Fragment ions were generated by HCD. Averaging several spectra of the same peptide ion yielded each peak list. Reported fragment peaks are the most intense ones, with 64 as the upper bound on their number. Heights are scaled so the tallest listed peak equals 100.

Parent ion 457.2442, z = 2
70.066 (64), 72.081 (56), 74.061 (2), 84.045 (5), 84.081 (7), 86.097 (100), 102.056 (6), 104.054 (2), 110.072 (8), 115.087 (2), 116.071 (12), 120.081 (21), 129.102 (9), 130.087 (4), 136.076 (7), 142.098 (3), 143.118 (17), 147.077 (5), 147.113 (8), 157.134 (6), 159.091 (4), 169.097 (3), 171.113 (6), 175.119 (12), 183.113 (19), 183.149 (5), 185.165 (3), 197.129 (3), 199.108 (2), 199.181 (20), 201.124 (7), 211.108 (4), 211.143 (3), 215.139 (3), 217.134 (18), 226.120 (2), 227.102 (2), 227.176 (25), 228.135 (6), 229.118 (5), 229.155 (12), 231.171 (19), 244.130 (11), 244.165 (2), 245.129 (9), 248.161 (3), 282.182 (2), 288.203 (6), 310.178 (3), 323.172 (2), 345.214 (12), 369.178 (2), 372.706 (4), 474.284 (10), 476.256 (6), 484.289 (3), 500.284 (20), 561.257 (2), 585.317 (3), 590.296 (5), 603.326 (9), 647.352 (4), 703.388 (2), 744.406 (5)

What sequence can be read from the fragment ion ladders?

The neutral mass of the precursor (m/z 457.2442, 2+) is 912.474 Da.

y ions in order from the C-terminus, measured from water plus a proton (19.018):
y1 147.113: +128.095 = K
y2 248.161: +101.048 = T
y3 345.214: +97.053 = P
y4 476.256: +131.042 = M
y5 590.296: +114.040 = N
y6 703.388: +113.092 = L/I
Between the last y ion and the whole peptide (MH+): 210.09 = a stretch of undetermined residues

These steps get as far as [gap 210.09]LNMPTK, leaving the gaps open. Read L as L or I.

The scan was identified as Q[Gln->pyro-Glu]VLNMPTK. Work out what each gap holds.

Q[Gln->pyro-Glu]V weighs 210.100, for the gap of 210.09.
Whole peptide: calculated 912.474 Da, measured 912.474.

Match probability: 0.99
Fragment assignments:
70.066  P immonium
72.081  V immonium
74.061  T immonium
84.045  a1
84.081  K-NH3 immonium
86.097  L/I immonium
104.054  M immonium
129.102  y1-H2O
130.087  y1-NH3
147.113  y1
171.113  internal PT-CO
183.113  a2
199.108  internal PT
211.108  b2
228.135  internal LN
248.161  y2
345.214  y3
476.256  y4
590.296  y5
703.388  y6